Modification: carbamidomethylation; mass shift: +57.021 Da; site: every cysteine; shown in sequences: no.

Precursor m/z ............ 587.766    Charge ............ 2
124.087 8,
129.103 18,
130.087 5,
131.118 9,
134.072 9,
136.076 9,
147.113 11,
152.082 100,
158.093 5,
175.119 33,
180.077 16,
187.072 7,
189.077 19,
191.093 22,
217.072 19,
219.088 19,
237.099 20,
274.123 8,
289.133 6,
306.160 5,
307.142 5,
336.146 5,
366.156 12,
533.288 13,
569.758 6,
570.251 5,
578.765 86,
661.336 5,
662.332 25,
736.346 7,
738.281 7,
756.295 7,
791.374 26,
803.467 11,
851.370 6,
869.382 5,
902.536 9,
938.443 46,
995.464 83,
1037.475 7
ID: (+42.01)-HGFEENLMR 0.90
Chemical formula: C50H75N15O16S
Calculated mass: 1173.5237 Da
Protein's organism: Bombyx mori
Fragment assignments: 175.119: y1; 306.160: y2; 533.288: y4; 662.332: y5; 791.374: y6; 938.443: y7; 995.464: y8; 180.077: b1; 237.099: b2; 756.295: b6; 869.382: b7; 158.093: y1-17; 289.133: y2-17; 219.088: b2-18; 366.156: b3-18; 738.281: b6-18; 851.370: b7-18; 152.082: a1; 578.765: precursor-18^2

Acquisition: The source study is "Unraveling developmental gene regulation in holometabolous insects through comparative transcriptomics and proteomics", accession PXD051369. Sample from Bombyx mori. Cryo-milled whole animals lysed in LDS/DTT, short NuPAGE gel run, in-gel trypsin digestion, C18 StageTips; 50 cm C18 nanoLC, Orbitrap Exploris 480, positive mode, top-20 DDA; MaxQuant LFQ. The proteins were cleaved with trypsin. Setup: Orbitrap Exploris 480, HCD.